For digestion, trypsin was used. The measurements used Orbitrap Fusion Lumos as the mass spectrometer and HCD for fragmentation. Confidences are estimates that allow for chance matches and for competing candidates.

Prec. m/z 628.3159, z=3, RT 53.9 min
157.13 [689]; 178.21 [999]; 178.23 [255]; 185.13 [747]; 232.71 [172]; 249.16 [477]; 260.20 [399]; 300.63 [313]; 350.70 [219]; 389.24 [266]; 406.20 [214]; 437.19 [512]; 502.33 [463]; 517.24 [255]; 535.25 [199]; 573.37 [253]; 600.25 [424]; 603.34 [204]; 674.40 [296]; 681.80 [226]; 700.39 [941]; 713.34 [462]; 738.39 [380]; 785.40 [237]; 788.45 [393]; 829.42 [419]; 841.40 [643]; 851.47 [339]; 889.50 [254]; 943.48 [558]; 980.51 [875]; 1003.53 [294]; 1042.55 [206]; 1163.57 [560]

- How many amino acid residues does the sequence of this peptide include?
  Length: 14 residues.

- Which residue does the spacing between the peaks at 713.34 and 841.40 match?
  Gap 128.06: glutamine (Q), residue mass 128.06.

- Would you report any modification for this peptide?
  Yes - a diglycine remnant of ubiquitin on K13.

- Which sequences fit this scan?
  HGNQYIQVNEPWK(gg)R
ID confidence: 0.99

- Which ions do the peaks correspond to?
  300.63 (b5(2+)); 350.70 (y4(2+)); 437.19 (b4); 600.25 (b5); 603.34 (y3); 700.39 (y4); 713.34 (b6); 829.42 (y5); 841.40 (b7); 943.48 (y6); 1042.55 (y7)

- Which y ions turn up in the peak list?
  y3, y4, y5, y6 and y7.